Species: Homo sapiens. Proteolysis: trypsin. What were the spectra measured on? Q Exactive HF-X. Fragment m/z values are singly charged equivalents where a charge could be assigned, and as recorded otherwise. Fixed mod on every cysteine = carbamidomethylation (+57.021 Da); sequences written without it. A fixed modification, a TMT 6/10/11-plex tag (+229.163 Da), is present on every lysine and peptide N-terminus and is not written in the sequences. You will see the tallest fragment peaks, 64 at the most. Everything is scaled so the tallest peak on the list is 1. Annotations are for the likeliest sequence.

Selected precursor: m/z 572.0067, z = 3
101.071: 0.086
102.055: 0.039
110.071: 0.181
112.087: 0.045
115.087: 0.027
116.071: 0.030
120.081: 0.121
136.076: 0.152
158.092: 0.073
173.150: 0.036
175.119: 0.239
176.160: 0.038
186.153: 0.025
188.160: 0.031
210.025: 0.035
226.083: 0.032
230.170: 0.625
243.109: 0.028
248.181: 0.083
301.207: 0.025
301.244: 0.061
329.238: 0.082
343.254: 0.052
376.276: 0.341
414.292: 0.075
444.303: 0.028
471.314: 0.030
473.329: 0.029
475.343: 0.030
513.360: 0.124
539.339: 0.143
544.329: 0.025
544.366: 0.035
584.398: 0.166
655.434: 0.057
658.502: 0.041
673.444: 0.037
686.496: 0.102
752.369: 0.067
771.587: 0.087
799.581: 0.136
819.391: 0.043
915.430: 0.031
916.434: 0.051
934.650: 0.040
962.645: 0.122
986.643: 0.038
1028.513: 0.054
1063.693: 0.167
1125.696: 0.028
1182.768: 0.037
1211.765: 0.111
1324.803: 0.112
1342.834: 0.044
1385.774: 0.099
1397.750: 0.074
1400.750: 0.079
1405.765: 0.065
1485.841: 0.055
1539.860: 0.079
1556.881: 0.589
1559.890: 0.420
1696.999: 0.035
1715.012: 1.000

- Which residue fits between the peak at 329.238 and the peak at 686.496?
  The interval measures 357.258 and matches lysine (K) with a TMT 6/10/11-plex tag, residue mass 357.258.

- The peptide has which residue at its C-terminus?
  The residue is arginine (R).

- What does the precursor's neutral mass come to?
  Subtract 1.00728 from the m/z and multiply the result by 3: 1712.998 Da.

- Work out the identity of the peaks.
  y1 at 175.119; y6 at 752.369; y7 at 915.430; y8 at 1028.513; y9 at 1385.774; b1 at 329.238; b2 at 686.496; b3 at 799.581; b4 at 962.645; b5 at 1063.693; b7 at 1324.803; y1-NH3 at 158.092; a1 at 301.244; a2 at 658.502; a3 at 771.587; a4 at 934.650; imm Q at 101.071; imm R-NH3 at 112.087; imm F at 120.081; imm Y at 136.076; tag ion at 230.170

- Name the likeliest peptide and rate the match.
  VKIYTFNQSR, firm

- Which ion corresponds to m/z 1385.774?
  m/z 1385.774 is identified as y9, representing the last 9 residues (KIYTFNQSR), charge 1+.